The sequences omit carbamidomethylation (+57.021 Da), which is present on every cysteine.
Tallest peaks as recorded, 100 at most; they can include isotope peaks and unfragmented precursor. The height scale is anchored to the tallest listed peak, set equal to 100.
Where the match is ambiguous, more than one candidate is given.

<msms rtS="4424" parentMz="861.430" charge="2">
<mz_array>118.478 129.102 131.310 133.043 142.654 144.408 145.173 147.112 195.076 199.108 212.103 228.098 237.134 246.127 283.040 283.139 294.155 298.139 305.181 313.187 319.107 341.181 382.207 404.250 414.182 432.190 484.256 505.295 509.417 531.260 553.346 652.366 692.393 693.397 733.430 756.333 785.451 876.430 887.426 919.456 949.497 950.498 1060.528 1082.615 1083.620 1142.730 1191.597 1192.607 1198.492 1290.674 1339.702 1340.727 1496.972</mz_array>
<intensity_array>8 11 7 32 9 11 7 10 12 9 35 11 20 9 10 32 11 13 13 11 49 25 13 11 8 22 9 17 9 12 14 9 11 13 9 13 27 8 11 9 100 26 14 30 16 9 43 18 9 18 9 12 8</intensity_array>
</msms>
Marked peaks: 147.112: y1 | 305.181: y3 | 404.250: y4 | 505.295: y5 | 652.366: y6 | 949.497: y9 | 1191.597: y11 | 1290.674: y12 | 319.107: b3 | 432.190: b4 | 531.260: b5 | 129.102: y1-H2O | 1060.528: y10-NH3 | 414.182: b4-H2O | 756.333: b7-NH3 | 298.139: internal PAE | 133.043: imm(C(cam)) | 950.498: y9 isotope | 1192.607: y11 isotope
Peptide call: TGCLVNQPAEFTVSAK
Probability: 0.99
Not ruled out: none in contention
Formula: C74H120N20O25S; Intensity explained: 49%; Cleavages seen: 9 of 15; Protein: Filamin B (FLNB, A0A671XTP3); Measured neutral mass: 1720.845 Da

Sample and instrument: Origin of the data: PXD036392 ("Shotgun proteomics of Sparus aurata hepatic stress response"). The material is from Sparus aurata. Experimental condition: material: liver; trial: net handling; time: 45 days. Peptides were produced with trypsin as the protease. Instrument | Q Exactive.